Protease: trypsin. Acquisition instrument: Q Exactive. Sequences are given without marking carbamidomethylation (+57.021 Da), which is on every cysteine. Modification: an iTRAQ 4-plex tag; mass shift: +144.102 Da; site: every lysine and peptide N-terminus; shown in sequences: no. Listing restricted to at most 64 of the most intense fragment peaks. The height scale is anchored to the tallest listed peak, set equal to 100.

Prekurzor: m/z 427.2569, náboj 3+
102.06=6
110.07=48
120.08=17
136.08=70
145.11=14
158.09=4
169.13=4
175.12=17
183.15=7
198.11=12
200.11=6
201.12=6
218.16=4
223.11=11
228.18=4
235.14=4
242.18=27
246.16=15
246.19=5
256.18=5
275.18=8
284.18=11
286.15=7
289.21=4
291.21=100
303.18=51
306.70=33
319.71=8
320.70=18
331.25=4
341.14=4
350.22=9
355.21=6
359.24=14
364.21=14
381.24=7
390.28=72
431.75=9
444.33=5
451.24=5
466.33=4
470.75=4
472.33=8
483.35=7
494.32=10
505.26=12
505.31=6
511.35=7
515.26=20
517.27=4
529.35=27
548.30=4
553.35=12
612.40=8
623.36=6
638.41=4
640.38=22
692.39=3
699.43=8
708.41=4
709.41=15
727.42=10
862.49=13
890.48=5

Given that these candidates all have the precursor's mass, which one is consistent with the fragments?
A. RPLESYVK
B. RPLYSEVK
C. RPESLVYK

It's A: RPLESYVK.

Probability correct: 0.99
Interpreted peaks: {"y1": 291.21, "y2": 390.28, "imm. Y": 136.08, "b4": 640.38, "b4^2": 320.70, "b5-H2O": 709.41, "tag ion": 145.11, "b5^2": 364.21, "a6": 862.49, "y3": 553.35, "b3-NH3": 494.32, "b5": 727.42, "a4": 612.40, "a5": 699.43, "b2-NH3": 381.24, "a3": 483.35, "b3": 511.35, "b5-H2O^2": 355.21, "imm. E": 102.06, "b4-NH3": 623.36, "b3^2": 256.18, "b6": 890.48}